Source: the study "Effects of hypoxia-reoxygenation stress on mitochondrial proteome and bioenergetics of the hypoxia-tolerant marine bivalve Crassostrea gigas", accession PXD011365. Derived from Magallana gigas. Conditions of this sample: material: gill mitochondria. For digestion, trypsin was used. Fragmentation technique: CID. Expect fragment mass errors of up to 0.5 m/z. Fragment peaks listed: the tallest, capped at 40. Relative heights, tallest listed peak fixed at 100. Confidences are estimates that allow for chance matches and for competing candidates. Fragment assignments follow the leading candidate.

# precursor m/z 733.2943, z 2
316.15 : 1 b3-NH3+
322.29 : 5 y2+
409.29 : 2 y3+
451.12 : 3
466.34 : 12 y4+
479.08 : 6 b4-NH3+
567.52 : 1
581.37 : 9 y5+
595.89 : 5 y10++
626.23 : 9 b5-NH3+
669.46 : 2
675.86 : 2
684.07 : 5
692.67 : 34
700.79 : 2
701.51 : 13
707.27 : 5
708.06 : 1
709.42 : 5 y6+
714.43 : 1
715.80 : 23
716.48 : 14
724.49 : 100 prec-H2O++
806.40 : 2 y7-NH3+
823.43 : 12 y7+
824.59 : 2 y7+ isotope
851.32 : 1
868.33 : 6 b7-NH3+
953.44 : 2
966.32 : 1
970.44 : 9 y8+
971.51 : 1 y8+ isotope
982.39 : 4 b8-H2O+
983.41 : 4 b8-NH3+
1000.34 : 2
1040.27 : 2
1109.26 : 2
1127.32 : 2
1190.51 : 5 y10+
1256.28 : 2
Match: QM(ox)GYM(ox)NQDGSFR
Conf.: very high
Next best: none
Chemical formula: C59H88N18O22S2
Monoisotopic mass: 1464.5762 Da
Bond coverage: 8 of 11
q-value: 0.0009
Order not fixed by the main ion series: Q1-M2, G3-Y4, F11-R12